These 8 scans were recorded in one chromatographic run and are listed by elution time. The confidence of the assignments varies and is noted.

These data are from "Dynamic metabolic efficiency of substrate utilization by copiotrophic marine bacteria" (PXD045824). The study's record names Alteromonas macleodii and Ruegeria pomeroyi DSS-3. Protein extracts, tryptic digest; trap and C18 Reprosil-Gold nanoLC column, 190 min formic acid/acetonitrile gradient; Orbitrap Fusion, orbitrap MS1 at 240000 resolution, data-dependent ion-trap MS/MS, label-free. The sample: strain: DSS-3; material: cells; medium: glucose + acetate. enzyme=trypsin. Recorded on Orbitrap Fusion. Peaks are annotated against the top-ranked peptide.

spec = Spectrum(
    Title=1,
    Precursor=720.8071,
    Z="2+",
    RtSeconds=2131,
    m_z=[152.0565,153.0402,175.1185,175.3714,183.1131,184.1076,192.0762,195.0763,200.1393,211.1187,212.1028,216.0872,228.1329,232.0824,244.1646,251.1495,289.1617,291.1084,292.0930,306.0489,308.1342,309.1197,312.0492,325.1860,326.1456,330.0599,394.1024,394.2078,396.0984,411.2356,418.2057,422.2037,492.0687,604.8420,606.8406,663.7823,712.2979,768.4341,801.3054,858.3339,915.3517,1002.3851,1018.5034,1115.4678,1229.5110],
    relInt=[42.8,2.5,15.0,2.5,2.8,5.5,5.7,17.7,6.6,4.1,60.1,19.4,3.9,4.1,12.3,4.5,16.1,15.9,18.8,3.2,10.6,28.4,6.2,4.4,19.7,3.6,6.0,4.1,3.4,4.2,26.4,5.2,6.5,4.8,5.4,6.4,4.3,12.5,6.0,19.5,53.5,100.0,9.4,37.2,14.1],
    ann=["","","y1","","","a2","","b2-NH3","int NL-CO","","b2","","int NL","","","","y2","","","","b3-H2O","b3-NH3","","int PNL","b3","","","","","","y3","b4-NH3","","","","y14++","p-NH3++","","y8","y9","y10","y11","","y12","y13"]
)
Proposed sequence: NPNLSGGGD[-18.0106]GGDENR
Probability correct: 45%
Other candidates: NPNLSGGGDGGD[-18.0106]ENR (45%); another sequence or form (10%)
Positional isomers that this scan does not fully resolve.
Protein: Ubiquinol-cytochrome c reductase iron-sulfur subunit (petA, Q5LX56)
Protein positions: 100-114

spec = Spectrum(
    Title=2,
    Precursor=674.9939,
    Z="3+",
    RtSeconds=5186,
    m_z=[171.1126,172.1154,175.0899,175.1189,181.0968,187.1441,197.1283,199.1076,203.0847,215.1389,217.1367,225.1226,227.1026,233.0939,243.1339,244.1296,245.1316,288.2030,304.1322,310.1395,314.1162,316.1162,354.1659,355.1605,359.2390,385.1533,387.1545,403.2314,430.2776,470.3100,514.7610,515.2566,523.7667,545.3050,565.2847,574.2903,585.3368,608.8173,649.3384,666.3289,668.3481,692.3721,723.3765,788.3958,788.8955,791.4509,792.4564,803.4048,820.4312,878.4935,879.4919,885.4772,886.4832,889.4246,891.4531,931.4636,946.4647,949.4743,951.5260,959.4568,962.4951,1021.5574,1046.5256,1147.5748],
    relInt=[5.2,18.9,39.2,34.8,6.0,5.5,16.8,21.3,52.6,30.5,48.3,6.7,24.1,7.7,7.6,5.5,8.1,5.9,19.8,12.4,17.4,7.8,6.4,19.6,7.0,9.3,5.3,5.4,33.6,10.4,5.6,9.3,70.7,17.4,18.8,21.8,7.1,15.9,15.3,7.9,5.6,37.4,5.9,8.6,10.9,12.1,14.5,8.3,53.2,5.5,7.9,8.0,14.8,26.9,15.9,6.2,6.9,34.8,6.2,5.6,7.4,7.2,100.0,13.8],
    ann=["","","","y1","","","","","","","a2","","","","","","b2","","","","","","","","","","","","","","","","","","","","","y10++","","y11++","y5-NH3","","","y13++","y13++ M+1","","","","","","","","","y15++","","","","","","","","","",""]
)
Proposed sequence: MISDMLDSETLTPQERR with an M+1 precursor
Probability correct: 90%
Molecular formula: C82H140N24O31S2
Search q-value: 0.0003
Protein: Autoinducer-binding transcriptional regulator, LuxR family (SPO1974, Q5LRZ6)
Protein positions: 92-108

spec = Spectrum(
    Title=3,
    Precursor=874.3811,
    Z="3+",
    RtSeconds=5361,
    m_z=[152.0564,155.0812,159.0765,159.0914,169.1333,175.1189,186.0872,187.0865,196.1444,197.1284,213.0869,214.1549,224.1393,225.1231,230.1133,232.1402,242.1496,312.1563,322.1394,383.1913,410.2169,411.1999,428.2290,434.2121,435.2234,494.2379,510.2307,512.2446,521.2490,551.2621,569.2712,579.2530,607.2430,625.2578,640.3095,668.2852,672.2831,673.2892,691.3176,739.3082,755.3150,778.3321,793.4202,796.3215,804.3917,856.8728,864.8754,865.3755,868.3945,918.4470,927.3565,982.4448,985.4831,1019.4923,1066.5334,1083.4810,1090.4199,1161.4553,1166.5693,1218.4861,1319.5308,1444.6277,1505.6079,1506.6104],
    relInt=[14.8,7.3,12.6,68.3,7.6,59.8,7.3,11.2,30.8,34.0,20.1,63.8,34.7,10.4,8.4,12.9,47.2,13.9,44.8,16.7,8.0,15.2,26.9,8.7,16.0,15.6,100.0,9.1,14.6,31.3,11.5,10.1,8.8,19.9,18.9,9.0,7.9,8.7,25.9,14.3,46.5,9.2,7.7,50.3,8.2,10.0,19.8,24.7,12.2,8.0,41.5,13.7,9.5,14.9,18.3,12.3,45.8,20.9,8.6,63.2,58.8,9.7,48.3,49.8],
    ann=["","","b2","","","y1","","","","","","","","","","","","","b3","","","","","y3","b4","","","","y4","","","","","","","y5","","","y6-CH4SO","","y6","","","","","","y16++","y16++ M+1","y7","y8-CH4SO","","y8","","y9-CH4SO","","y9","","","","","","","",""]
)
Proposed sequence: SAYLMTEPDVASSDATNISM[+15.9949]SC[+57.0215]VR
Probability correct: 90%
Molecular formula: C106H173N29O42S3
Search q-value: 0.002
Protein: Acyl-CoA dehydrogenase family protein (SPO0879, Q5LV23)
Protein positions: 137-160

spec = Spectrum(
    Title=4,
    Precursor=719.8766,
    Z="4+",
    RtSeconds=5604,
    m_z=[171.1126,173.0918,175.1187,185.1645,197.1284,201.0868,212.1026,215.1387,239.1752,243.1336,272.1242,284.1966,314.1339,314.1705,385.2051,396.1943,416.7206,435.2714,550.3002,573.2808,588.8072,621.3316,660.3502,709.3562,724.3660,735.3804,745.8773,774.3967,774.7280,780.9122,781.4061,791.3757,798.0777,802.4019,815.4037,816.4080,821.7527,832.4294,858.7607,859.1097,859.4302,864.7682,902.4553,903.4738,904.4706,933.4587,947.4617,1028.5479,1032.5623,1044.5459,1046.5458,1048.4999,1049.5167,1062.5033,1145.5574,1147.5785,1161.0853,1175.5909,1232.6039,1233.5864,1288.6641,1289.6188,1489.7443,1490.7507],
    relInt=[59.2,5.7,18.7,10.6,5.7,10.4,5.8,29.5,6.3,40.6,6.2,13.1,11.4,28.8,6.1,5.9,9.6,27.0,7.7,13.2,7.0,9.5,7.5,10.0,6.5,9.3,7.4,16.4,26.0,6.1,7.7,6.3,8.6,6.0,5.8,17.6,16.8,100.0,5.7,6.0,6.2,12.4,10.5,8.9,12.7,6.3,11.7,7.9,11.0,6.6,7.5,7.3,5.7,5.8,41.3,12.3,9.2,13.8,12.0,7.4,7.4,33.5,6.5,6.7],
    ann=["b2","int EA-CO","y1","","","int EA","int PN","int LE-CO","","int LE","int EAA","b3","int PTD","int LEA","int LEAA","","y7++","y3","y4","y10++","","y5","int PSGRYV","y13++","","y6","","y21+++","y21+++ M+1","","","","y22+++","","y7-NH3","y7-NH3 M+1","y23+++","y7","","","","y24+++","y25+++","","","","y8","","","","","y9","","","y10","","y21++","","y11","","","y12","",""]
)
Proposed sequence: AVLEAAPSGRYVMIKGSPTDPNADFLR with an M+1 precursor
Probability correct: 99%
Molecular formula: C127H203N35O39S
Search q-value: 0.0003
Protein: D-xylose-binding periplasmic protein (xylF, Q5LV41)
Protein positions: 137-163

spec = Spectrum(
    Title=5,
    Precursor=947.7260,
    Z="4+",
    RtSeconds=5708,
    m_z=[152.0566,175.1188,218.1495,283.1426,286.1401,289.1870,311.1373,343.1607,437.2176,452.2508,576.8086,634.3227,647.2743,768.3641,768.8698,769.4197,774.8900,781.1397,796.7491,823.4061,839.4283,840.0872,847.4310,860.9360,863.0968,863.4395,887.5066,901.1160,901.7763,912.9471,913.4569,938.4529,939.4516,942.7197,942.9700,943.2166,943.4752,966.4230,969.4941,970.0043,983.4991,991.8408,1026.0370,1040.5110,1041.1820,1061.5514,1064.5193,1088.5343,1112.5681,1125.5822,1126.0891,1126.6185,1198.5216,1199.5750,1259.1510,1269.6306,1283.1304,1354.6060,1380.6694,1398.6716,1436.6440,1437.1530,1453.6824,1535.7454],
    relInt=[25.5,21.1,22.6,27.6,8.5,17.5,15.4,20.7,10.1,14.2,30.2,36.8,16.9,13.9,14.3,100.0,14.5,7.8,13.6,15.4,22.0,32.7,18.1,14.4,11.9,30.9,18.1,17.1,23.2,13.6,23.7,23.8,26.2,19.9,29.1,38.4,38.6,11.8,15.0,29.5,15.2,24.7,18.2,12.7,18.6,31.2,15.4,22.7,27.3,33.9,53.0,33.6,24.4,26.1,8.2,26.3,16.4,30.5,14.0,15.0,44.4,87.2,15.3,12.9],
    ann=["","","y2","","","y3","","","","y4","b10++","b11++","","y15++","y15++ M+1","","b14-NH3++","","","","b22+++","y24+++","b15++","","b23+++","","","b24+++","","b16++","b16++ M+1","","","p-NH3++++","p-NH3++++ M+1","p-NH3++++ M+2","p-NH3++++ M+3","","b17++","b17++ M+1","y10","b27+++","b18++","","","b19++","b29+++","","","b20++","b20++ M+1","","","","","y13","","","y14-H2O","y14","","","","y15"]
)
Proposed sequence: LRDTVAQRPDDIQGQMLLAQHEANTGNFAAAYAAK with an M+3 precursor
Probability correct: 90%
Molecular formula: C162H258N50O53S
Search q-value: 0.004
Protein: Cytochrome c-type biogenesis protein CycH (cycH, Q5LQY3)
Protein positions: 168-202

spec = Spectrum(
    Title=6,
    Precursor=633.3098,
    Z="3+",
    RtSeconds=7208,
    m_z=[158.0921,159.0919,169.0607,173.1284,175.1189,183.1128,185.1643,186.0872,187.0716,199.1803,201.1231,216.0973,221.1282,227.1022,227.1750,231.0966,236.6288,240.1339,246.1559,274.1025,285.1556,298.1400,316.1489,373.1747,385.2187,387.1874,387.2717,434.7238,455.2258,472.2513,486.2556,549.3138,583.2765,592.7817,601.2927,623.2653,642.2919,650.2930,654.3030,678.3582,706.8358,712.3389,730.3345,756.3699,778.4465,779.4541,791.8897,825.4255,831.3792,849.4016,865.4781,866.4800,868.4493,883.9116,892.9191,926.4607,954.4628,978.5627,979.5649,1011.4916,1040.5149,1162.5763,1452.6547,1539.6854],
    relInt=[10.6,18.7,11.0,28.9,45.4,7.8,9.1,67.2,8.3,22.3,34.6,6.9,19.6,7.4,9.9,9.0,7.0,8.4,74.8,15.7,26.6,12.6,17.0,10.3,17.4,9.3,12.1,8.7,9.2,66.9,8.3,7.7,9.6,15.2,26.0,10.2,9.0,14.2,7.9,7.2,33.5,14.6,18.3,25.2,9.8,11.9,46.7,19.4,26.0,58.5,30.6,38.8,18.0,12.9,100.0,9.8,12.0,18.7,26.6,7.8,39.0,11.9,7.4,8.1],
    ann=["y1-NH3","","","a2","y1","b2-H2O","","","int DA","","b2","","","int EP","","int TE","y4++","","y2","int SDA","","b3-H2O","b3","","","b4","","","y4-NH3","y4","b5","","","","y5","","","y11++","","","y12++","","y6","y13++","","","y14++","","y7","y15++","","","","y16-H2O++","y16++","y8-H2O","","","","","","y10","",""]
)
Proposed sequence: ISDAVLDAFLTEEPEAR, carrying a sodium ion in place of a proton (+21.982 Da) at an undetermined site
Probability correct: 90%
Protein: S-adenosylmethionine synthase (metK, Q5LLL2)
Protein positions: 25-41

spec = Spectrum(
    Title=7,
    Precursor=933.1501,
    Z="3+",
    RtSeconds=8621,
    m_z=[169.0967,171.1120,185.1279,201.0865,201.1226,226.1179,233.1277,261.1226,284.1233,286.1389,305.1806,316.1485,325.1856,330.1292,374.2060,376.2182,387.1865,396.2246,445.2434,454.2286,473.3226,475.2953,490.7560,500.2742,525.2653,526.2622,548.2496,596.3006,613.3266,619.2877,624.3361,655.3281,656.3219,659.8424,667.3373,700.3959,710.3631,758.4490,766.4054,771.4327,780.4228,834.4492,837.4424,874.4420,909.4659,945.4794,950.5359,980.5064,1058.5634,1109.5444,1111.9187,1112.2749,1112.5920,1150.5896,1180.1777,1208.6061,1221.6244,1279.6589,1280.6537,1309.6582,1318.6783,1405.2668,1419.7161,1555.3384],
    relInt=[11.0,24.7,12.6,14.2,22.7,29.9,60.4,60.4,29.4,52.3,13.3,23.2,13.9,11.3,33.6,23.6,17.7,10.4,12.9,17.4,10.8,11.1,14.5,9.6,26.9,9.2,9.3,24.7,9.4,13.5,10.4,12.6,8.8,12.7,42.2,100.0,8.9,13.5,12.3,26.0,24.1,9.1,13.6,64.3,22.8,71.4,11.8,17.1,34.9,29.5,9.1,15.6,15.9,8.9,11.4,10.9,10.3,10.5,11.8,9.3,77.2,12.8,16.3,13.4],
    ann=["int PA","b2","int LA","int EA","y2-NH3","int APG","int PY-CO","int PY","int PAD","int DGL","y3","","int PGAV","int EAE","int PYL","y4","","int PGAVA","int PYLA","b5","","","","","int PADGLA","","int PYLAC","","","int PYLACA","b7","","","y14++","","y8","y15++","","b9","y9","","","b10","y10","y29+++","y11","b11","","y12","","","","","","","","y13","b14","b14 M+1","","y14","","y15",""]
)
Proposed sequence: AVPADGLAAAIEAEVTPYLACAPGAVASAK
Probability correct: 99%
Molecular formula: C124H201N31O40S
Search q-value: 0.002
Protein: Enoyl-CoA hydratase/isomerase family protein (SPO2787, Q5LPR2)
Protein positions: 183-212

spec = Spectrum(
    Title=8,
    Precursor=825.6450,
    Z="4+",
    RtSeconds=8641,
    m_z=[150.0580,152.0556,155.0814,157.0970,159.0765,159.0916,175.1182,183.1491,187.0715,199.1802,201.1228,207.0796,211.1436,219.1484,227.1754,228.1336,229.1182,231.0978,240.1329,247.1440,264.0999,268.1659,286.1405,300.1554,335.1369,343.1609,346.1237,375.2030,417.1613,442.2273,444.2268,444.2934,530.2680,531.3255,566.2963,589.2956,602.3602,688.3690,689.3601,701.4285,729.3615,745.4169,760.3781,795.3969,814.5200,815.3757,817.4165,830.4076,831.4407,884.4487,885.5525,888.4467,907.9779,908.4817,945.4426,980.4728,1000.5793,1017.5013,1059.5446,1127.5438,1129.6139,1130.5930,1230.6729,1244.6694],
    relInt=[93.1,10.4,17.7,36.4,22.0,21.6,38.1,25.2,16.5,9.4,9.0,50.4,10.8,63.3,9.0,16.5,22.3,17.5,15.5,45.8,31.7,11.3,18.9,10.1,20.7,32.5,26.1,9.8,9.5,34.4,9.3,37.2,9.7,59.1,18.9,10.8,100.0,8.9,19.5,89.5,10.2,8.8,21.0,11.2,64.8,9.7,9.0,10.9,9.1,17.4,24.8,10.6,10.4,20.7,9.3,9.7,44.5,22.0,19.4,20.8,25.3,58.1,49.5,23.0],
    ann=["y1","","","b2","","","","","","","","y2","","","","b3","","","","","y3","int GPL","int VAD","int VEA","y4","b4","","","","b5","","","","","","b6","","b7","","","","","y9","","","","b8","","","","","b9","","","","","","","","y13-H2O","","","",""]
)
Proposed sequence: GVADVFVEAGSIDSALDTYENAVNTGPLSAAGGM with an M+1 precursor
Probability correct: 85%
Other candidates: another sequence or form (15%)
Molecular formula: C141H220N36O53S
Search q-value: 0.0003
Protein: Taurine ABC transporter, periplasmic taurine-binding protein (tauA, Q5LVM6)
Protein positions: 303-336